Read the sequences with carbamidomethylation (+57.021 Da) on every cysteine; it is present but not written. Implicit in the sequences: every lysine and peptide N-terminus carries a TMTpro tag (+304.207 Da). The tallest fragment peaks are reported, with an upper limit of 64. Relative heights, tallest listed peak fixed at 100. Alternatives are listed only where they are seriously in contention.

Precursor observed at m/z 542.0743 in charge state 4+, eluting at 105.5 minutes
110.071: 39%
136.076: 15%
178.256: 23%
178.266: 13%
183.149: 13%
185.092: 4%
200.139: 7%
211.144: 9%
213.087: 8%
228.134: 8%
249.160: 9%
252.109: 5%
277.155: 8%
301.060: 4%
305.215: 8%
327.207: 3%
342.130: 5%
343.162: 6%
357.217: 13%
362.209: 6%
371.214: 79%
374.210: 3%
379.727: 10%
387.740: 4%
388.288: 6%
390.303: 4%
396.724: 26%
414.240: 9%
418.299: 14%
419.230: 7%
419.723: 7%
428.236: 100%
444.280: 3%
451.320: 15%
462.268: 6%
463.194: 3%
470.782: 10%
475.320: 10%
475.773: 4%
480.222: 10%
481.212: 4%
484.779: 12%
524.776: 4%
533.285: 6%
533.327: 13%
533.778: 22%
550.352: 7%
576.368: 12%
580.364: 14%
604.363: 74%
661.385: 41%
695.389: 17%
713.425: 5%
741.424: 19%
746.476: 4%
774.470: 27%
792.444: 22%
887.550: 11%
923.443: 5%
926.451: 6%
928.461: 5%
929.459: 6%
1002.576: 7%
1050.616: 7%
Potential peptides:
1) LDQLIYIPLPDEK	0.99
Monoisotopic mass: 2164.2641 Da; Cleavages seen: 11 of 12; From protein: Transitional endoplasmic reticulum ATPase (Vcp, Q01853); Location: 639-651
Fragment ions:
110.071: 39% <?>
136.076: 15% <immonium Y>
178.256: 23% <?>
178.266: 13% <?>
183.149: 13% <?>
185.092: 4% <?>
200.139: 7% <?>
211.144: 9% <?>
213.087: 8% <?>
228.134: 8% <?>
249.160: 9% <?>
252.109: 5% <?>
277.155: 8% <?>
301.060: 4% <?>
305.215: 8% <intact tag>
327.207: 3% <?>
342.130: 5% <internal PDE>
343.162: 6% <?>
357.217: 13% <?>
362.209: 6% <?>
371.214: 79% <?>
374.210: 3% <internal YIP>
379.727: 10% <?>
387.740: 4% <?>
388.288: 6% <?>
390.303: 4% <a1>
396.724: 26% <y4(2+)>
414.240: 9% <?>
418.299: 14% <b1>
419.230: 7% <?>
419.723: 7% <?>
428.236: 100% <?>
444.280: 3% <?>
451.320: 15% <y1>
462.268: 6% <?>
463.194: 3% <?>
470.782: 10% <?>
475.320: 10% <?>
475.773: 4% <?>
480.222: 10% <?>
481.212: 4% <?>
484.779: 12% <?>
524.776: 4% <?>
533.285: 6% <?>
533.327: 13% <b2>
533.778: 22% <?>
550.352: 7% <?>
576.368: 12% <?>
580.364: 14% <y2>
604.363: 74% <?>
661.385: 41% <b3>
695.389: 17% <y3>
713.425: 5% <?>
741.424: 19% <?>
746.476: 4% <a4>
774.470: 27% <b4>
792.444: 22% <y4>
887.550: 11% <b5>
923.443: 5% <?>
926.451: 6% <?>
928.461: 5% <?>
929.459: 6% <?>
1002.576: 7% <y6>
1050.616: 7% <b6>

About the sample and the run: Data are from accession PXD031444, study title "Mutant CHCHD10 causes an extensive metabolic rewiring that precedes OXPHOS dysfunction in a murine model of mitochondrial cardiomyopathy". The material is from Mus musculus. Conditions of this sample: material: heart. The digestion used trypsin. Spectra were recorded on Orbitrap Fusion Lumos using HCD fragmentation.